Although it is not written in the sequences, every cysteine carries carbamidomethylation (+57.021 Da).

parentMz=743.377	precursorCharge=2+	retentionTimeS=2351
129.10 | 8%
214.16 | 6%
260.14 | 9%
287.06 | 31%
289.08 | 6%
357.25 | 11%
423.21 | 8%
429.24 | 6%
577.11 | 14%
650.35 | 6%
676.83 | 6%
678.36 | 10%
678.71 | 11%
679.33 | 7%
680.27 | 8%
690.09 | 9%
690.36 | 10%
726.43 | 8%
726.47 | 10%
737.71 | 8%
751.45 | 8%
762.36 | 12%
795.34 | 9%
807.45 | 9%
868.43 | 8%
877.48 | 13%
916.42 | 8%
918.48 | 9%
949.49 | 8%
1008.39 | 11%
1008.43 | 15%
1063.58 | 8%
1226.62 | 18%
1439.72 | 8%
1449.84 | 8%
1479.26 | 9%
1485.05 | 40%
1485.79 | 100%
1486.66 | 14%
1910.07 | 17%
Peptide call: MKYWGVASFLQR [good, 90%]
Molecular formula: C70H104N18O16S | Monoisotopic mass: 1484.7598 Da | Cleavages seen: 4 of 11 | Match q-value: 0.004 | Organism: Mus musculus
Fragment ions:
- y5, 650.35
- y8, 877.48
- y9, 1063.58
- y10, 1226.62
- b2, 260.14
- b3, 423.21

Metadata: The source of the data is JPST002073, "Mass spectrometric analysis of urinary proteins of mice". The sample derives from Mus musculus. Recorded for this sample: material: urine. Digest: trypsin. Source instrument: TripleTOF 5600.